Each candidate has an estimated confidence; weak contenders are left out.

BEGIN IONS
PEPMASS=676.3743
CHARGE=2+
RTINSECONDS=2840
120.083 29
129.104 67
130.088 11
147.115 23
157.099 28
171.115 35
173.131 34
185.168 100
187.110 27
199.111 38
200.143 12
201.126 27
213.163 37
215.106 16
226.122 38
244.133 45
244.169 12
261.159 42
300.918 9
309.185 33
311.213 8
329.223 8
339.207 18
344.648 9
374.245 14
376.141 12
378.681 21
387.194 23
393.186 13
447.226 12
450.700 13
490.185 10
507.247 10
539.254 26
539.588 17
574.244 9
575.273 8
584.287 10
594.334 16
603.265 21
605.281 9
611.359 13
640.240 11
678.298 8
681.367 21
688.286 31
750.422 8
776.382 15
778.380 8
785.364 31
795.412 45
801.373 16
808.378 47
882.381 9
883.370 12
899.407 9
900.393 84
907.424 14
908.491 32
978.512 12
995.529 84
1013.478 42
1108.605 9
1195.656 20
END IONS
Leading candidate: GVSLSLNSGYNIK
P(correct): 0.98
Lower-ranked matches: none
Calculated monoisotopic mass: 1350.7143 Da; Precursor mass error: +14.6 ppm; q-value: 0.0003; Neutral mass: 1350.734 Da
Peak labels:
y1 +K	147.12
y3 +NI	374.25
y5 +GY	594.33
y6 +S	681.37
y7 +N	795.41
y8 +L	908.49
y9 +S	995.53
y11 +SL	1195.66
b2 +GV	157.10
b3 +S	244.13
y1-NH3	130.09
y7-NH3	778.38
b3-H2O	226.12
b4-H2O	339.21
a2	129.10

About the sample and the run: Recorded for this sample: material: bacterial cells; medium: meat simulation medium; time: exponential growth phase. The protease here was trypsin. The fragmentation method was HCD, and the measurements were made on Q Exactive HF-X.